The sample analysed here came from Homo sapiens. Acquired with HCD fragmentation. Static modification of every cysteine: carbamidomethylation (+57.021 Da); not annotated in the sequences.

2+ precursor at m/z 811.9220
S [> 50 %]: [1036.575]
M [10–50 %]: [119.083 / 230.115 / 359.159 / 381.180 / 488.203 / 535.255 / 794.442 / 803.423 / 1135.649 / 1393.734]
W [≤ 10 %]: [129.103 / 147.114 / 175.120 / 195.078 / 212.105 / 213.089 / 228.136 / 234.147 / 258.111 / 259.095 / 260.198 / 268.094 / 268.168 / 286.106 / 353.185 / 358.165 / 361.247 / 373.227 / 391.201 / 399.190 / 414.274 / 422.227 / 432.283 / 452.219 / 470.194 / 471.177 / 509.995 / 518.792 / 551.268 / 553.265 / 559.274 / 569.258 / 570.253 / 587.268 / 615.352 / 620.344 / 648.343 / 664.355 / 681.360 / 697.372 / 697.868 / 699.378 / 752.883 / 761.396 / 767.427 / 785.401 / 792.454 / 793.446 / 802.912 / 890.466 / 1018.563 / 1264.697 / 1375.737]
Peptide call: TQEEVPFKLESTSK (almost certain, 99%)
Modifications: none
Explained intensity: 64%
Cleavages seen: 11 of 13
Protein match: Protocadherin gamma-B1 (PCDHGB1, Q9Y5G3)
Species: Homo sapiens
Observed mass: 1621.829 Da
Stretches of unproven order: P6-F7, S11-T12
Matched peaks: 129.103 -> y1-H2O, 147.114 -> y1, 212.105 -> b2-H2O, 213.089 -> b2-NH3, 230.115 -> b2, 234.147 -> y2, 258.111 -> int QE, 259.095 -> int EE, 358.165 -> int EEV, 359.159 -> b3, 373.227 -> int PFK, 422.227 -> y4, 470.194 -> b4-H2O, 471.177 -> b4-NH3, 488.203 -> b4, 518.792 -> y9++, 551.268 -> y5, 559.274 -> a5, 569.258 -> b5-H2O, 587.268 -> b5, 615.352 -> int PFKLE, 664.355 -> y6, 697.372 -> y12++, 697.868 -> y12++ isotope, 752.883 -> y13-NH3++, 761.396 -> y13++, 792.454 -> y7, 802.912 -> precursor-H2O++, 1018.563 -> y9-H2O, 1036.575 -> y9, 1135.649 -> y10, 1264.697 -> y11, 1393.734 -> y12